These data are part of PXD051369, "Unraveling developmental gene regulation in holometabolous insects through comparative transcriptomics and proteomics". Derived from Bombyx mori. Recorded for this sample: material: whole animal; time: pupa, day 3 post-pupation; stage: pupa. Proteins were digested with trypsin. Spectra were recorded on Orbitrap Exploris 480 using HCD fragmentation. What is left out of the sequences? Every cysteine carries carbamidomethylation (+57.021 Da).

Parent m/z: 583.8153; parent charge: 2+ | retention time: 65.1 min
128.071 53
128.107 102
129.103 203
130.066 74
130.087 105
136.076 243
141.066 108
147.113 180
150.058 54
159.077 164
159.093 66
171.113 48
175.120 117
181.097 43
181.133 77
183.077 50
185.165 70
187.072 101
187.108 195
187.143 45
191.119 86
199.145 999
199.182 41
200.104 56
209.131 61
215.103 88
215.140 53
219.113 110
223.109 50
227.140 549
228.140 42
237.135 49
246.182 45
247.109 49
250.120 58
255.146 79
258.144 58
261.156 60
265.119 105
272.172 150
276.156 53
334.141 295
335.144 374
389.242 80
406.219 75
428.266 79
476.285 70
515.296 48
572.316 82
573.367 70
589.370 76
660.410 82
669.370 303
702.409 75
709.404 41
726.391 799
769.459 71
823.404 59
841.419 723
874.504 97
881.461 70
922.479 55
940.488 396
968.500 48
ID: [Acetyl]-ALVDGPGSGVPR (75%)
Observed mass: 1165.616 Da
Peak annotations:
128.071 53 unknown
128.107 102 unknown
129.103 203 unknown
130.066 74 unknown
130.087 105 unknown
136.076 243 unknown
141.066 108 unknown
147.113 180 unknown
150.058 54 unknown
159.077 164 unknown
159.093 66 unknown
171.113 48 unknown
175.120 117 y1
181.097 43 unknown
181.133 77 unknown
183.077 50 unknown
185.165 70 unknown
187.072 101 unknown
187.108 195 internal VD-28
187.143 45 unknown
191.119 86 unknown
199.145 999 a2
199.182 41 unknown
200.104 56 unknown
209.131 61 b2-18
215.103 88 internal VD
215.140 53 unknown
219.113 110 unknown
223.109 50 unknown
227.140 549 b2
228.140 42 unknown
237.135 49 unknown
246.182 45 unknown
247.109 49 unknown
250.120 58 unknown
255.146 79 y2-17
258.144 58 unknown
261.156 60 unknown
265.119 105 unknown
272.172 150 y2
276.156 53 unknown
334.141 295 unknown
335.144 374 unknown
389.242 80 unknown
406.219 75 unknown
428.266 79 y4
476.285 70 unknown
515.296 48 y5
572.316 82 y6
573.367 70 unknown
589.370 76 unknown
660.410 82 unknown
669.370 303 y7
702.409 75 unknown
709.404 41 unknown
726.391 799 y8
769.459 71 unknown
823.404 59 y9-18
841.419 723 y9
874.504 97 unknown
881.461 70 unknown
922.479 55 y10-18
940.488 396 y10
968.500 48 unknown